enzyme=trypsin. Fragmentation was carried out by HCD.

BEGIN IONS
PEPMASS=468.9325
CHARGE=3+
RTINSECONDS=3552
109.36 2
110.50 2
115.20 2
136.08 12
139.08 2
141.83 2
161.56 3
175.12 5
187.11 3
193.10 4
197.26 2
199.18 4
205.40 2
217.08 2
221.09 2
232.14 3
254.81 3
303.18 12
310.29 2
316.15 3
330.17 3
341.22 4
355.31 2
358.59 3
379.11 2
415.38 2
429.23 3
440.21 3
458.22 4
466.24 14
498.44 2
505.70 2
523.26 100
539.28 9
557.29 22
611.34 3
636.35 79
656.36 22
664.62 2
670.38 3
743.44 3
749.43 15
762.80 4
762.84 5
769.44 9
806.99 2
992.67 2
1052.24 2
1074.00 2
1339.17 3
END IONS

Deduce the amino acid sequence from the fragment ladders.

The precursor ion at m/z 468.9325 carries charge 3+, so its neutral mass is 1403.776 Da.

y series, C-terminal end first, starting from the mass of water plus a proton (19.018):
y1 175.12: +156.10 = R
y2 232.14: +57.02 = G
y3 303.18: +71.04 = A
y4 466.24: +163.06 = Y
y5 523.26: +57.02 = G
y6 636.35: +113.09 = L/I
y7 749.43: +113.08 = L/I
What is left from the last y ion to MH+: 655.35 = residues not identified by this step

For the b series, read from the N-terminus and start from a proton (1.007):
b2 187.11: +186.10 = a gap that may be S + V (this step gives no order)
b3 316.15: +129.04 = E
b4 429.23: +113.08 = L/I
b5 557.29: +128.06 = Q
b6 656.36: +99.07 = V
b7 769.44: +113.08 = L/I

Reading, N- to C-terminus: [186.10]ELQVLLGYAGR (unresolved stretches are given as masses). L is written for L/I.

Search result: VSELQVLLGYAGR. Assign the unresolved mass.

186.10 = VS (calculated 186.100)
The peptide's calculated mass is 1403.777 Da.

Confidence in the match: confident
Peak identities:
y5	523.26
y6	636.35
b5	557.29
b6	656.36
y7	749.43
y4	466.24
y3	303.18
imm(Y)	136.08
b7	769.44
b5-H2O	539.28
y1	175.12
internal LQV	341.22
internal SELQ	458.22
internal GY-CO	193.10
b3	316.15
internal SEL	330.17
b2	187.11
y2	232.14
b4	429.23
internal GY	221.09
internal SE	217.08